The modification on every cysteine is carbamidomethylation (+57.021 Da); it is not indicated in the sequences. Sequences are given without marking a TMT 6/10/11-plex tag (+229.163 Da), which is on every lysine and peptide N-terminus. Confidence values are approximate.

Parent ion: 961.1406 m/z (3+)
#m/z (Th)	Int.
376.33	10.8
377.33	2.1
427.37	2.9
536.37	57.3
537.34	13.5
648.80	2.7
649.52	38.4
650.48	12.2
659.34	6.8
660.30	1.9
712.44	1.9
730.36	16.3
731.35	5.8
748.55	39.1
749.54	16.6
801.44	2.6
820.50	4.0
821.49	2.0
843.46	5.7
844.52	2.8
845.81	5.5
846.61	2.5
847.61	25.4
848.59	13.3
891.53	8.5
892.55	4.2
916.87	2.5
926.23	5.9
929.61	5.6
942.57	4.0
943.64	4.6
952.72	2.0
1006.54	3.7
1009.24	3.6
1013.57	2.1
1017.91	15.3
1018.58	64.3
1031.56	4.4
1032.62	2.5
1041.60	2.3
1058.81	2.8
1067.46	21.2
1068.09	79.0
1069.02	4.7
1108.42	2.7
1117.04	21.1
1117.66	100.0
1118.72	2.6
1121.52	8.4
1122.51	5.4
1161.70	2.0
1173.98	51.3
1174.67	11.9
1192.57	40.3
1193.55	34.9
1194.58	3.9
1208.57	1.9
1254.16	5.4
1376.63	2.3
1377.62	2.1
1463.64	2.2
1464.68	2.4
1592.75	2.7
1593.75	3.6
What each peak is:
- 376.33: y1
- 377.33: y1 isotope
- 536.37: y2
- 537.34: y2 isotope
- 649.52: y3
- 650.48: y3 isotope
- 748.55: y4
- 749.54: y4 isotope
- 820.50: b5
- 821.49: b5 isotope
- 845.81: y13^2
- 847.61: y5
- 848.59: y5 isotope
- 891.53: b6
- 892.55: b6 isotope
- 929.61: y15-H2O^2
- 943.64: y6-NH3
- 1006.54: b7
- 1017.91: b17^2
- 1031.56: y17^2
- 1067.46: b18^2 or y18^2
- 1117.04: b19^2
- 1121.52: b8
- 1122.51: b8 isotope
- 1173.98: b20^2
- 1174.67: b9-H2O
- 1192.57: b9
- 1193.55: b9 isotope
- 1376.63: b11
- 1377.62: b11 isotope
- 1463.64: b12
- 1464.68: b12 isotope
- 1592.75: b13
Proposed sequence: MVCEAADDAPSSEEEAIVVLCK (confidence 99%)
Modified residues: only the fixed ones | Precursor error: +1.3 ppm | Matched intensity: 58% | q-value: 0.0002 | Taxon: Homo sapiens

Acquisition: The origin of the sample is Homo sapiens. Conditions of this sample: run type: fraction series; strain: Jurkat; material: cells; health: T-cell acute lymphoblastic leukemia cell line; time: 4 hours; tmt channels: vehicle (DMSO) x3, ALV1 1 µM, ALV2 1 µM; fraction: 24. Proteins were proteolysed with trypsin. How were the spectra acquired? On Orbitrap Fusion Lumos, using CID. Fragment masses are of low resolution, good to about 0.5 m/z.